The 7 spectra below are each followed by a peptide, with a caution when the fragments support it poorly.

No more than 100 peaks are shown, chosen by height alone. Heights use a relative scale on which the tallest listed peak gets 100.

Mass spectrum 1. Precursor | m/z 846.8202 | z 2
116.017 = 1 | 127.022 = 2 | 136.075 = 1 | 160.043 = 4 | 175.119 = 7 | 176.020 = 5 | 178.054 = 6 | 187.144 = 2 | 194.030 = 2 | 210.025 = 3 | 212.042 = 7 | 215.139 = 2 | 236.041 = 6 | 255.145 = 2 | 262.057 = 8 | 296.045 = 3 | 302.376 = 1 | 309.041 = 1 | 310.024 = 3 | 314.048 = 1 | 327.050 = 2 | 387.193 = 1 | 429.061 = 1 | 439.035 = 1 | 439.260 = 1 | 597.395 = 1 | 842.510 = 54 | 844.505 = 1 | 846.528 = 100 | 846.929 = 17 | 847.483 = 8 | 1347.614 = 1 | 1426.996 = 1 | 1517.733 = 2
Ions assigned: no assignments
Interpretation: not identified

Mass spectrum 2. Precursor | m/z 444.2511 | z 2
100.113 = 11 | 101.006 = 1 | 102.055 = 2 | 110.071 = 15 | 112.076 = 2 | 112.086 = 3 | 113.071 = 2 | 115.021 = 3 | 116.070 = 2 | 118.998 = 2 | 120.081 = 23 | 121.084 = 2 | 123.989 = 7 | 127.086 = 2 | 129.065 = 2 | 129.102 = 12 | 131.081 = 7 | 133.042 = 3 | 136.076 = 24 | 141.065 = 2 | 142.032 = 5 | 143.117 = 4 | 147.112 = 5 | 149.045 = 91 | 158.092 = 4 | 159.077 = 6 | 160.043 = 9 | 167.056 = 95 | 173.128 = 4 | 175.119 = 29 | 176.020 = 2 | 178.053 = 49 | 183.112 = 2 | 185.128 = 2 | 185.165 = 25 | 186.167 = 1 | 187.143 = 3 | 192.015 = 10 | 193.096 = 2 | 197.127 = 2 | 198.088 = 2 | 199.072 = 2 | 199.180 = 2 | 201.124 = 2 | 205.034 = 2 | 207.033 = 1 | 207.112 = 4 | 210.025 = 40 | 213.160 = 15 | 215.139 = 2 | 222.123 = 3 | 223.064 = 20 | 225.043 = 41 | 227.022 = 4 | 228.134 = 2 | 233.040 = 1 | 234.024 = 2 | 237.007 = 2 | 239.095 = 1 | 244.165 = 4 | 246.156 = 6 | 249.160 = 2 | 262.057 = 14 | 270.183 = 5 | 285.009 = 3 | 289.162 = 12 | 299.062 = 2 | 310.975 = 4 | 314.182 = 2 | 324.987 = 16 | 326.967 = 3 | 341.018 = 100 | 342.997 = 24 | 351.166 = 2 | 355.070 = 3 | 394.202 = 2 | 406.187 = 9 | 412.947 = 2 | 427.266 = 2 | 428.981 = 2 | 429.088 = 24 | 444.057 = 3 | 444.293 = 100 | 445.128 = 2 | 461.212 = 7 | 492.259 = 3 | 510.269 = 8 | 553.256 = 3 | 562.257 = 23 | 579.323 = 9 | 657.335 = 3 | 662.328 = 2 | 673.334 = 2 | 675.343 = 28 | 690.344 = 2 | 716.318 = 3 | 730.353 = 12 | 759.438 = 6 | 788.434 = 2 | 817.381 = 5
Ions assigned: 175.119 y1 +R; 289.162 y3 +GG; 461.212 y5 +GD; 562.257 y6 +T; 675.343 y7 +L; 788.434 y8 +L; 213.160 b2 +VL; 158.092 y1-NH3; 657.335 y7-H2O; 185.165 a2; 112.086 imm. R-NH3; 186.167 a2 13C
Interpretation: VLLTGDGGR, 85%
Monoisotopic mass: 886.4872 Da | Precursor error: +0.5 ppm

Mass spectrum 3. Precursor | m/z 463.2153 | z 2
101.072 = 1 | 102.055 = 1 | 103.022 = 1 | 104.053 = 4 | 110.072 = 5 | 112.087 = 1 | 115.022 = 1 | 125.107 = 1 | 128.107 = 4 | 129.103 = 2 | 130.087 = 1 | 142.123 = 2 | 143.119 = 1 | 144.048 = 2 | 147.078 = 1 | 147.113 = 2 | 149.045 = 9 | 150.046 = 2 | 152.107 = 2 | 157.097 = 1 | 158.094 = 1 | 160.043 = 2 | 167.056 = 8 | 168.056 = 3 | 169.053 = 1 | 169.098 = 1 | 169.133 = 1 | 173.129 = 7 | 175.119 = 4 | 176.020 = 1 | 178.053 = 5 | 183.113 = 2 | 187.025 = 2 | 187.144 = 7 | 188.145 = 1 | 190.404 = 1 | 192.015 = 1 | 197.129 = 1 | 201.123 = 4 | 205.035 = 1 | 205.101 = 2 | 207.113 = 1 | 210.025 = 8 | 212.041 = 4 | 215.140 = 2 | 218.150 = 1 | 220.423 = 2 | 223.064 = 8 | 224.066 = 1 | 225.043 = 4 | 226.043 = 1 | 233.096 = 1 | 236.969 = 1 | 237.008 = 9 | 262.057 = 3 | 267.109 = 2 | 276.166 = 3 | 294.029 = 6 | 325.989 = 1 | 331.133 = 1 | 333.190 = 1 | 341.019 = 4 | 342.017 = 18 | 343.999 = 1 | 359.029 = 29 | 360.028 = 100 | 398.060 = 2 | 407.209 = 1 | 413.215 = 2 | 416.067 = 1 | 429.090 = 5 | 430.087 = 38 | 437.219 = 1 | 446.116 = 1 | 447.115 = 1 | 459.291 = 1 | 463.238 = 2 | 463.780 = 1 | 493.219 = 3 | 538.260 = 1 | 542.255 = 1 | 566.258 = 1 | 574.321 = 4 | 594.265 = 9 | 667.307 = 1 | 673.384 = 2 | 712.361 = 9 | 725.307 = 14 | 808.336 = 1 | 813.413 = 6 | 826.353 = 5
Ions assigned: 175.119 y1 +R; 594.265 y5; 725.307 y6 +M; 201.123 b2 +TV; 158.094 y1-NH3; 183.113 b2-H2O; 173.129 a2; 104.053 imm. M; 112.087 imm. R-NH3
Interpretation: TVMM[Oxidation]TGNR, 40%

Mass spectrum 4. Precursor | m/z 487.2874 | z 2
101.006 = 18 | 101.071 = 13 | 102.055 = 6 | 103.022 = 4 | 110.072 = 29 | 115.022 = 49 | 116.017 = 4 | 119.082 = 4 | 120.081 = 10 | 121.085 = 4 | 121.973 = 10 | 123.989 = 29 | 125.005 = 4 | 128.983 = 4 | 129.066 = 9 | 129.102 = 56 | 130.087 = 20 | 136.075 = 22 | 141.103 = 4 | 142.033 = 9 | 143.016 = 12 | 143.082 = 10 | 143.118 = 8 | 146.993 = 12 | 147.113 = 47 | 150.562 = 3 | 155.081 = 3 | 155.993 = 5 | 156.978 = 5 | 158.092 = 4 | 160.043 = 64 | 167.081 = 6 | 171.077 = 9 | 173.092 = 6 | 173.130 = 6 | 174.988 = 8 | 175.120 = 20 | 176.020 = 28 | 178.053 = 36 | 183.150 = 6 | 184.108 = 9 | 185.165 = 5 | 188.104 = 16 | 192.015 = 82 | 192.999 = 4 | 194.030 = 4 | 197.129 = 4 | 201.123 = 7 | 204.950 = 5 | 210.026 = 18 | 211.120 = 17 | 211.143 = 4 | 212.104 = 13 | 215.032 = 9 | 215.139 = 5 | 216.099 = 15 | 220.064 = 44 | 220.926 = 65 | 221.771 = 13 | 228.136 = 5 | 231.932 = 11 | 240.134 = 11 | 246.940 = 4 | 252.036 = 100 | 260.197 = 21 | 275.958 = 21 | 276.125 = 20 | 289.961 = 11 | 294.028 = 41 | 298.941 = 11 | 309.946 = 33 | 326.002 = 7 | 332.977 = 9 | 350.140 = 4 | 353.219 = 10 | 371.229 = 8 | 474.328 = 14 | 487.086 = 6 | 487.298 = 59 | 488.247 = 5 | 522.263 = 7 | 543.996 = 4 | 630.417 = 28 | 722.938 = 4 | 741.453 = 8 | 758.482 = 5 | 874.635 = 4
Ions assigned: 147.113 y1 +K; 260.197 y2 +I; 474.328 y4 +TL; 630.417 y6 +GV; 758.482 y7 +Q; 216.099 b2 +NT; 129.102 y1-H2O; 130.087 y1-NH3; 741.453 y7-NH3; 371.229 y7-NH3^2; 188.104 a2; 101.071 imm. Q
Interpretation: NTQGVTLIK, 70%

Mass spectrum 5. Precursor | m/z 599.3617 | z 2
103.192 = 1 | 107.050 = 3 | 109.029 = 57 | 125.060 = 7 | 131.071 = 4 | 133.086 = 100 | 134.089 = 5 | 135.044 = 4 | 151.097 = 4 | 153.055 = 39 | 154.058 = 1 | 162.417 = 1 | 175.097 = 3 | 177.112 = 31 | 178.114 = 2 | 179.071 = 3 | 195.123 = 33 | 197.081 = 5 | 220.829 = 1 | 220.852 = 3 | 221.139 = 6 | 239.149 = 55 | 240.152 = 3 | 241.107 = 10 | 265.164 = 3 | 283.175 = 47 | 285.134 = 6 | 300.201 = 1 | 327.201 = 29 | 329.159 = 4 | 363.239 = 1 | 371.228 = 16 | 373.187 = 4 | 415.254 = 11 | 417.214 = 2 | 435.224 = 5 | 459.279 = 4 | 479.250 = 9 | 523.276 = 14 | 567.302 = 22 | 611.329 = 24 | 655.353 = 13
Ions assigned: no assignments
Interpretation: unknown

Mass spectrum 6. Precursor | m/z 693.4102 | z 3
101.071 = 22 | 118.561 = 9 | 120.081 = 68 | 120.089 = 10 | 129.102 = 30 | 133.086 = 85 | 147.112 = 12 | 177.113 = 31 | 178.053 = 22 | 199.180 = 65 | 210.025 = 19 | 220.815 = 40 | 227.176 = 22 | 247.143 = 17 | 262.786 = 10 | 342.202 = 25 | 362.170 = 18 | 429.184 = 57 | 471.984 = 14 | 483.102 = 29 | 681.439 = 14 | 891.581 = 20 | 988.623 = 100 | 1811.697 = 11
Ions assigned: 681.439 y6; 891.581 y8 +PL; 988.623 y9 +P; 227.176 b2 +LL; 342.202 b3 +D; 199.180 a2; 247.143 int FV; 362.170 int DFV; 101.071 imm. Q; 120.081 imm. F
Interpretation: LLDFVFVQQPPLPAPLKR, 90%
Monoisotopic mass: 2077.2088 Da | Precursor error: -0.0 ppm

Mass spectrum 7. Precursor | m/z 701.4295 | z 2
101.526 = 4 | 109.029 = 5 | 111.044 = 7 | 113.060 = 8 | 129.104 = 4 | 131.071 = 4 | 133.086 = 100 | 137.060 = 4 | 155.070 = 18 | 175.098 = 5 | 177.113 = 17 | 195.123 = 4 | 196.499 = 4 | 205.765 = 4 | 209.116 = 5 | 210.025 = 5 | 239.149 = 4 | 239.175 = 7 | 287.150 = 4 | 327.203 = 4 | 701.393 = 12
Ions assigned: no assignments
Interpretation: unassigned

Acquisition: Peptides were produced with trypsin as the protease. Measurements were performed with Orbitrap Fusion as the instrument. Processing: isotope clusters collapsed and converted to charge 1; other peaks left as measured.